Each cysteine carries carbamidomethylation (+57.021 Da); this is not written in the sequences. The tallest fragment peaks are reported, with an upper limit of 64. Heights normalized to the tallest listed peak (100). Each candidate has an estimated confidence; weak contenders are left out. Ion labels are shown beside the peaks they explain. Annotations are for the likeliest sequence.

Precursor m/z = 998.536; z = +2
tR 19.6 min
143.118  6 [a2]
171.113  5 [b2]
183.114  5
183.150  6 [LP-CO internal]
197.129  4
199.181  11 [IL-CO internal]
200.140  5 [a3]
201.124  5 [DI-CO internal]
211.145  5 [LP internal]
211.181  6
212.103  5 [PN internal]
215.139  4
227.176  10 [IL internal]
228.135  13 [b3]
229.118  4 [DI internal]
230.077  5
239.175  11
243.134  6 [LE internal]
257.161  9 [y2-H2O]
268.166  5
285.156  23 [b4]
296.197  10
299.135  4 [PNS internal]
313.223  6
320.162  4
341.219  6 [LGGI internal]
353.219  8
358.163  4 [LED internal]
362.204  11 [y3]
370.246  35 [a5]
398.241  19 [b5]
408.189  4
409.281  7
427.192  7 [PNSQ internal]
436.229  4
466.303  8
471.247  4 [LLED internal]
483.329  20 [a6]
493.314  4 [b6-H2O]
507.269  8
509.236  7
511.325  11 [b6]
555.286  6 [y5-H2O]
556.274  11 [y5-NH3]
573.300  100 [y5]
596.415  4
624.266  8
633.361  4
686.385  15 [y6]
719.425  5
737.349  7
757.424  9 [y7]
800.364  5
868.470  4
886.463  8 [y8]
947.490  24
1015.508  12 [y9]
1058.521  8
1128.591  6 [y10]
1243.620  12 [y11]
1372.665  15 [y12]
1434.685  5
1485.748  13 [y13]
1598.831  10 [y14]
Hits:
1) GLGGILLEDIEEALPNSQK (99%)
Molecular formula: C87H146N22O31; Bond coverage: 14 of 18; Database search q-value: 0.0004; From protein: Transcription initiation factor IIE subunit beta (GTF2E2, P29084); Position in protein: 162-180; Organism: Homo sapiens; Neutral mass: 1995.057 Da; Order taken from the database: G1-L2, P15-N16, S17-K19
Likely interfering peptide: ITAFVPNDGCLNFIEENDEVLVAGFGR/3 at m/z 999.49, with b2 215.139, y4 436.229, y5 507.269, y7 719.425, y13 1434.685

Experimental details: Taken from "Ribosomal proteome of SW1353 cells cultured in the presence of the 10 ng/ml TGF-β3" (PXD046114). Species: Homo sapiens. The study asks whether prolonged TGF-beta stimulation changes ribosome composition in a chondrocytic cell line. SW1353 cells were cultured for 3 days with or without 10 ng/ml TGF-beta, ribosomes were isolated from cytoplasmic fractions over a sucrose cushion, and their proteome was compared by label-free LC-MS/MS (3 control and 3 treated samples). Experimental condition: strain: SW1353; material: isolated ribosomes (cytoplasmic fraction); treatment: control (medium refresh); time: 3 days; medium: DMEM high glucose with 10% fetal calf serum; extract: sucrose cushion ribosome pellet. The enzyme used for digestion was trypsin. For these measurements the instrument was Q Exactive HF.